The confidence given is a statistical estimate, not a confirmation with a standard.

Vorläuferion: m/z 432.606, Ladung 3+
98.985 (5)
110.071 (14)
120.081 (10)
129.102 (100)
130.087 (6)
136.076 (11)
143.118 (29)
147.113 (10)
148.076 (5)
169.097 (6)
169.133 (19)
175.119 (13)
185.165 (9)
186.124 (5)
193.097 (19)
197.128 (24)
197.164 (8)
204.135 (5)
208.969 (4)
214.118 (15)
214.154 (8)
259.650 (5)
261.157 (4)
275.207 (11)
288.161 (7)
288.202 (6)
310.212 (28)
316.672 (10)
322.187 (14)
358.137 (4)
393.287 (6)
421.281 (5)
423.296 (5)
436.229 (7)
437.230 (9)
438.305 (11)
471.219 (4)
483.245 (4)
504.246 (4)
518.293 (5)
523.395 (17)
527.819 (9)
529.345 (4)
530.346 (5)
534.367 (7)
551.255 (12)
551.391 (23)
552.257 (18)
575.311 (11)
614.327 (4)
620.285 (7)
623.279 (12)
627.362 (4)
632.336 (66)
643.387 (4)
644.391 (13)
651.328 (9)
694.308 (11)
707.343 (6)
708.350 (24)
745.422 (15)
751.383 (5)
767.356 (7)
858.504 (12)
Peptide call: KIPVLIGGGGEKK, probability 0.99
Molecular formula: C59H106N16O16 | Intensity explained: 47% | Protein: Luciferase-like domain-containing protein (RAM_11815, A0A9R0NUG8) | Protein positions: 154-166 | Precursor neutral mass: 1294.796 Da | Order taken from the database: K1-I2, P3-V4, G9-E11
Marked peaks: 147.113 is y1; 275.207 is y2; 518.293 is y5; 259.650 is y5^2+; 575.311 is y6; 288.161 is y6^2+; 632.336 is y7; 316.672 is y7^2+; 745.422 is y8; 858.504 is y9; 527.819 is y11^2+; 438.305 is b4; 551.391 is b5; 129.102 is y1-H2O; 130.087 is y1-NH3; 614.327 is y7-H2O; 421.281 is b4-NH3; 534.367 is b5-NH3; 523.395 is a5; 310.212 is int(IPV); 423.296 is int(IPVL)

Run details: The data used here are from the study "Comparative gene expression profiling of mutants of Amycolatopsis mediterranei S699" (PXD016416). This one is from Amycolatopsis mediterranei S699. Sample details: material: cells. The protease here was trypsin. Tandem mass spectra were obtained on Q Exactive.